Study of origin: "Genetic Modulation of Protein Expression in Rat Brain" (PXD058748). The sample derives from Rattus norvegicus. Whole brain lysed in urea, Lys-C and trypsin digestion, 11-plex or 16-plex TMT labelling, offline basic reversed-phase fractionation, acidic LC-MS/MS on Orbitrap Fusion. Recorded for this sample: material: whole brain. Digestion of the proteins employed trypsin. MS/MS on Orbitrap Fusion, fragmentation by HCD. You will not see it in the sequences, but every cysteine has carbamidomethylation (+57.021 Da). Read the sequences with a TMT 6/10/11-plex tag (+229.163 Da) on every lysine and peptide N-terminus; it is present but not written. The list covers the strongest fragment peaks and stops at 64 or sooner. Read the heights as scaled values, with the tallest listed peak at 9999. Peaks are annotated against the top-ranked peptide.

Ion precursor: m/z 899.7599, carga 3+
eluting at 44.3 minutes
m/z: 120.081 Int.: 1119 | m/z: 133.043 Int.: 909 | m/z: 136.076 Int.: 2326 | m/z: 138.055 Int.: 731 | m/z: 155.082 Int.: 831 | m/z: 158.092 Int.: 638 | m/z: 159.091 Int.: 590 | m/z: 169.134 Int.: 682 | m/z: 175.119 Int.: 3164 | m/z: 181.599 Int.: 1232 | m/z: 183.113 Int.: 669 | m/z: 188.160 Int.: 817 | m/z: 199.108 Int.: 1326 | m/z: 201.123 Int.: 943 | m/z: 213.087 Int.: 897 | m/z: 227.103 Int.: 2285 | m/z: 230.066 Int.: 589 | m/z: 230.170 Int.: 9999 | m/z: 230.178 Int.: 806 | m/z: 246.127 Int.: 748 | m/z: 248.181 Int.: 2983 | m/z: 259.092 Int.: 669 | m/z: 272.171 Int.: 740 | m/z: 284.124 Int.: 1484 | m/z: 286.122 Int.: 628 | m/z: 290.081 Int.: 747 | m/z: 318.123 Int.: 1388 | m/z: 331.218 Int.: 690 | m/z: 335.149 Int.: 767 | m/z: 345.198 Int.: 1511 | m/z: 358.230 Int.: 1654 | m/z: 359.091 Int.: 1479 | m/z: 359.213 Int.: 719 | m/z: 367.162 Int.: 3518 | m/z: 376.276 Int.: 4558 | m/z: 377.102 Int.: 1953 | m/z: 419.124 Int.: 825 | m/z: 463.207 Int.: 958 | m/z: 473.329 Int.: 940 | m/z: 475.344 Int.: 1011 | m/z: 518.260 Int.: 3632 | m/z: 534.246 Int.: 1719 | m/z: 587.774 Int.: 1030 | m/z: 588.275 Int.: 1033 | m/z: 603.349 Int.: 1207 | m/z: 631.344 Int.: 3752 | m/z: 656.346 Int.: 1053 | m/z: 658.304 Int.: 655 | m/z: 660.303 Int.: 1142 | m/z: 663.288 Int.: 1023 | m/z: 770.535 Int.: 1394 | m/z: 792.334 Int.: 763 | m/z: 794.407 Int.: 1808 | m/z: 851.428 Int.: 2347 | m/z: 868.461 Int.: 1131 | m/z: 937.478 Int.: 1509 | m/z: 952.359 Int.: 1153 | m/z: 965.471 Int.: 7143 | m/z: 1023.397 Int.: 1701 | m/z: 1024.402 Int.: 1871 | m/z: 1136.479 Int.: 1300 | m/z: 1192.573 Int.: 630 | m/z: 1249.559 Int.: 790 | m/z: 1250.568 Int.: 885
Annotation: y1 at 175.119 | y2 at 335.149 | y3 at 463.207 | y4 at 534.246 | y5 at 663.288 | y6 at 792.334 | y7 at 952.359 | y8 at 1023.397 | y9 at 1136.479 | y10 at 1249.559 | b1 at 358.230 | b2 at 518.260 | b3 at 631.344 | b4 at 794.407 | b5 at 851.428 | b6 at 965.471 | y1-NH3 at 158.092 | y2-NH3 at 318.123 | a3 at 603.349 | a6 at 937.478 | PEG internal at 284.124 | CEE internal at 419.124 | imm. C(cam) at 133.043 | imm. Y at 136.076 | whole tag at 230.170 | y8 M+1 at 1024.402 | y10 M+1 at 1250.568
Matches: {"QCIYGNPEGTVLLACEEAQCR": 0.99}
Modifications: only the fixed ones
Molecular formula: C109[13C]4H182N31[15N]O38S3
Calculated mass: 2696.2559 Da
Mass error: +0.7 ppm
Intensity explained: 56%
Protein match: Carboxypeptidase N subunit 2 (Cpn2, A6JRV3)
Order taken from the database: P7-V11